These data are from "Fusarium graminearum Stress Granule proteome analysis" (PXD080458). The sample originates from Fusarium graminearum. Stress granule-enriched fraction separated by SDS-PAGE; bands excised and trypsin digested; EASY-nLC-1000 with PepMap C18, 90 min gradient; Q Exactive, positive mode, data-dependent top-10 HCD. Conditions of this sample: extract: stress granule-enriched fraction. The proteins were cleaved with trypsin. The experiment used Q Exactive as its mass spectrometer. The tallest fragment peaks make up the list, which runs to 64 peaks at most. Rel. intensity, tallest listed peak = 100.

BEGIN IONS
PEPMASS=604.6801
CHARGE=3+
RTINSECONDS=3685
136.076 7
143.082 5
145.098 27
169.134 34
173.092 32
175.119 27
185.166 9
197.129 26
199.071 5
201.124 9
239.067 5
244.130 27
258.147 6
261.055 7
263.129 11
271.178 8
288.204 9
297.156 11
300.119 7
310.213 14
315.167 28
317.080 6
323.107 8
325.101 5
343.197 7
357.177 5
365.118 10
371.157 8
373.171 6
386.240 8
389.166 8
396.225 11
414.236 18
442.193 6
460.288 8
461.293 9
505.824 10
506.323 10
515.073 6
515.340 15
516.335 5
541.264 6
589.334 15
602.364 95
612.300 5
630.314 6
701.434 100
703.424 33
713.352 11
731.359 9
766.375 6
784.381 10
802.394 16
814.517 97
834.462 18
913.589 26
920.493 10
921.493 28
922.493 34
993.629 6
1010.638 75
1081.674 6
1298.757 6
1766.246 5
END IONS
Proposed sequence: TAAAVTSEAPVLVSNLLR
Chance of being right: 99%
Runners-up: none
Mods: none; Elemental formula: C79H138N22O26; Calculated monoisotopic mass: 1811.0153 Da; Mass error: +1.8 ppm; Share of listed intensity explained: 70%; Backbone bonds with an ion: 12 of 17; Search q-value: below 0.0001; Residues whose order the peaks leave open: T1-A2, T6-E8, S14-L16
Fragment matches:
  143.082 internal AA
  145.098 a(2)
  169.134 internal PV-CO
  173.092 b(2)
  175.119 y(1)
  197.129 internal PV
  201.124 internal VT
  244.130 b(3)
  271.178 y(2)-NH3
  288.204 y(2)
  297.156 b(4)-H2O
  310.213 internal PVL
  315.167 b(4)
  343.197 internal AAVT
  386.240 a(5)
  389.166 internal TSEA
  396.225 b(5)-H2O
  414.236 b(5)
  505.824 y(9)^2+
  506.323 y(9)^2+ iso1
  602.364 y(5)
  701.434 y(6)
  713.352 b(8)-H2O
  731.359 b(8)
  784.381 b(9)-H2O
  802.394 b(9)
  814.517 y(7)
  913.589 y(8)
  1010.638 y(9)
  1081.674 y(10)